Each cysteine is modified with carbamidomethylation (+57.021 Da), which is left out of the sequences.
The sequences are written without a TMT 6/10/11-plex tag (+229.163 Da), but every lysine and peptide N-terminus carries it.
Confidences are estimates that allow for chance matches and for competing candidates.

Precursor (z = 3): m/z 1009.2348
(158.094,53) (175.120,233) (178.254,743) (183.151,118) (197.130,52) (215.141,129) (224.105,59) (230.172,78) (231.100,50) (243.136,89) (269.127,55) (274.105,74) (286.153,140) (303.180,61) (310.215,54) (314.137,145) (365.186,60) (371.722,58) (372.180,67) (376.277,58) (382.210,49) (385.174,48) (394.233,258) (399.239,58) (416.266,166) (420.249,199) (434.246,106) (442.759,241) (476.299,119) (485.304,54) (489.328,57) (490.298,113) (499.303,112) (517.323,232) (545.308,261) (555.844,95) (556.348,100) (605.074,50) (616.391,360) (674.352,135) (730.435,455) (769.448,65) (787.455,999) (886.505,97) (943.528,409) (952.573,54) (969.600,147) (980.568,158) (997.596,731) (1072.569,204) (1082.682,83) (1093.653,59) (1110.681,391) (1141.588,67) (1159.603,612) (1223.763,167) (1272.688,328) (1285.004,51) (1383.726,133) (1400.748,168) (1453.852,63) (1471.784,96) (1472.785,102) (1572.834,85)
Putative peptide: SSLVNGPLLLTETAQLSEGVLEEIQR
Assignment confidence: 99%
Modifications: only the fixed ones | Molecular formula: C129[13C]4H226N33[15N]O45 | Monoisotopic mass: 3024.6546 Da | Explained intensity: 73% | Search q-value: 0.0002 | Source protein: Glycoside hydrolase family 18 (Dhaf_4489, B8FWJ2) | Taxon: Desulfitobacterium hafniense | Observed mass: 3024.683 Da | Order taken from the database: S1-L3, P7-L8, T11-E12, V20-L21
Peak identities: 158.094 y_1-17, 175.120 y_1, 197.130 int. LT-18, 215.141 int. LT, 230.172 intact tag, 231.100 int. TE, 243.136 int. LE, 269.127 int. NGP, 274.105 int. SEG, 286.153 y_2-17, 303.180 y_2, 372.180 int. LEE, 382.210 int. NGPL, 399.239 y_3-17, 416.266 y_3, 489.328 a_3, 517.323 b_3, 545.308 y_4, 616.391 b_4, 674.352 y_5, 730.435 b_5, 769.448 b_6-18, 787.455 b_6, 886.505 y_7, 943.528 y_8, 969.600 a_8, 980.568 b_8-17, 997.596 b_8, 1072.569 y_9, 1082.682 a_9, 1093.653 b_9-17, 1110.681 b_9, 1141.588 y_10-18, 1159.603 y_10, 1223.763 b_10, 1272.688 y_11, 1383.726 y_12-17, 1400.748 y_12, 1453.852 b_12, 1471.784 y_13, 1472.785 y_13 M+1, 1572.834 y_14

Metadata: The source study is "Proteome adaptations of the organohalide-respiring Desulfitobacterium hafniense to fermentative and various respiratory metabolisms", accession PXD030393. Biological source: Desulfitobacterium hafniense DCB-2. Recorded for this sample: strain: DCB-2; material: cells; extract: OFF-Gel peptide fraction; fraction: 01. For digestion, trypsin was used. MS2 spectra: HCD, acquired on Orbitrap Fusion Lumos.